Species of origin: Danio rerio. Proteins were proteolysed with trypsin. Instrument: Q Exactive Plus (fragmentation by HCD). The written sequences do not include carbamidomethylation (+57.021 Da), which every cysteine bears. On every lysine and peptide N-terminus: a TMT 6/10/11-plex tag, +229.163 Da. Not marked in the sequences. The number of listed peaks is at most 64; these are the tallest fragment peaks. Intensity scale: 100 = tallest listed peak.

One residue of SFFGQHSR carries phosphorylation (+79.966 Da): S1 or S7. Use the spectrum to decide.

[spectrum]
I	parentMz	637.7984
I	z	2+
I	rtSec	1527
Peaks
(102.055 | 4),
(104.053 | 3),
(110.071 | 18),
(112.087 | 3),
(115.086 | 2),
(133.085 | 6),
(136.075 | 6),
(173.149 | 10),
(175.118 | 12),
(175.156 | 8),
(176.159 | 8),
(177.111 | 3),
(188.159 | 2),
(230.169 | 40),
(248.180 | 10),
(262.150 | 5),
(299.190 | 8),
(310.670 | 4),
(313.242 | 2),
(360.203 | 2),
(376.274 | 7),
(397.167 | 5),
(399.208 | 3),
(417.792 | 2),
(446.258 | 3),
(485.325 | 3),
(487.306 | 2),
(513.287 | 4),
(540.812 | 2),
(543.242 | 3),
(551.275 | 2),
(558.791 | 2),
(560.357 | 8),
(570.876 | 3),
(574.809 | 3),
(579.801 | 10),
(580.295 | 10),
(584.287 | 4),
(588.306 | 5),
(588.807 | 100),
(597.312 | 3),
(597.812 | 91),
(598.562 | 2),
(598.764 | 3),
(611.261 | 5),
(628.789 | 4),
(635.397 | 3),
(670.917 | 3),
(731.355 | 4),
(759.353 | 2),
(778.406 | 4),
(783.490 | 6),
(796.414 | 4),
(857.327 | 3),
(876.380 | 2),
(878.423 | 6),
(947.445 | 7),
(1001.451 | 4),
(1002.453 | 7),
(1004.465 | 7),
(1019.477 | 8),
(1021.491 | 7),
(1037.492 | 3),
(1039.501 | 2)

The modified residue is S1: S[Phospho]FFGQHSR. Putting the modification on S1 matches y2 at 262.150, y6 at 731.355 and y7 at 878.423; putting it on S7 does not.

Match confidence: 0.99
Fragment ions:
* 110.07 = immonium H
* 112.09 = immonium R-NH3
* 175.12 = y1
* 230.17 = whole tag
* 262.15 = y2
* 397.17 = b1
* 399.21 = y3
* 446.26 = b2-H3PO4
* 584.29 = y5
* 588.81 = p-H3PO4++
* 628.79 = p-H2O++
* 731.36 = y6
* 778.41 = b5-H3PO4
* 876.38 = b5
* 878.42 = y7